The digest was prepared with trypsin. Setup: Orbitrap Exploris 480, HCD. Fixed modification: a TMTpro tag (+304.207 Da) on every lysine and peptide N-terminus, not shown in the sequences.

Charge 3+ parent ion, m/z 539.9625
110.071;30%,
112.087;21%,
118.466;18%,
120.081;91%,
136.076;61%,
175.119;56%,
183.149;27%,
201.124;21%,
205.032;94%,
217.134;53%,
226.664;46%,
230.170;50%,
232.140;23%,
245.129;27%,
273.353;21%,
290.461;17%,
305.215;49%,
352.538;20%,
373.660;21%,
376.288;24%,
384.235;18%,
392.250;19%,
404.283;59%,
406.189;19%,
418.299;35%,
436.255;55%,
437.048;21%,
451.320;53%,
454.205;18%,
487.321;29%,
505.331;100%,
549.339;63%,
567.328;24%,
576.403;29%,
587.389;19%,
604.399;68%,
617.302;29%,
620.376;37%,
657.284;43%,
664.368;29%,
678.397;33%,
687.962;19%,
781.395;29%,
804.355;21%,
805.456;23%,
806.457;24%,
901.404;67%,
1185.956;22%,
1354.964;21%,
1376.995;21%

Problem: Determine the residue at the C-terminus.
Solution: The residue is arginine (R).

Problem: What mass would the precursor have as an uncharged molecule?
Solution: That works out to 1616.866 Da: (m/z − 1.00728) × 3.

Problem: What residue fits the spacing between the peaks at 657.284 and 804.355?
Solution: The residue matching the gap of 147.071 is phenylalanine (F), residue mass 147.068.

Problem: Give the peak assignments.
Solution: y1 (175.119), y5 (657.284), y6 (804.355), y7 (901.404), b1 (404.283), b2 (505.331), b3 (604.399), b2-H2O (487.321), a1 (376.288), a3 (576.403), immonium R-NH3 (112.087), immonium F (120.081), immonium Y (136.076), tag ion (305.215)

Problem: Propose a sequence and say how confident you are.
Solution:
1) VTVIPFYMGMR (prob. 99%)